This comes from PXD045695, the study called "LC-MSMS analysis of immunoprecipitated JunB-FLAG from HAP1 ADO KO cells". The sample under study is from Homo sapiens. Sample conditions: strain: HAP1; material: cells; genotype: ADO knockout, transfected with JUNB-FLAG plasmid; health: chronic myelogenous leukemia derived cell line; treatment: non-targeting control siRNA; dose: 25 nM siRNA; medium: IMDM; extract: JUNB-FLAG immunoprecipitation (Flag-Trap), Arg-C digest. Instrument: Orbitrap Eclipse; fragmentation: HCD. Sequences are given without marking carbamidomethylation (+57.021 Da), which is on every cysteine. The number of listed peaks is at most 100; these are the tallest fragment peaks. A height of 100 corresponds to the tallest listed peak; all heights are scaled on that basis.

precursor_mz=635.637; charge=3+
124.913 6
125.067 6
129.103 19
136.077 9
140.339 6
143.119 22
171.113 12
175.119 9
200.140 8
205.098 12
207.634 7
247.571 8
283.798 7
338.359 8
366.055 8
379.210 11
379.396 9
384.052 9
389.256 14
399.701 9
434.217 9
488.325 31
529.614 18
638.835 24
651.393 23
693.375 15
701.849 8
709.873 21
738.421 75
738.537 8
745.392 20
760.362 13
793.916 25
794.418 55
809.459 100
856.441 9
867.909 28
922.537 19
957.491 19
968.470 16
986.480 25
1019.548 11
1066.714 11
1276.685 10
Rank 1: GLTDCCLKTYSQVGFR
Estimated confidence: 90%
PTMs: only the fixed ones
Formula: C81H129N23O26S2
Protein match: Mitochondrial ornithine transporter 1 (SLC25A15, Q9Y619)
Precursor neutral mass: 1903.889 Da
Peak annotations:
mz,ion
136.077,imm Y
143.119,a2
171.113,b2
175.119,y1
379.210,y3
693.375,y6
856.441,y7
867.909,y14++
957.491,y8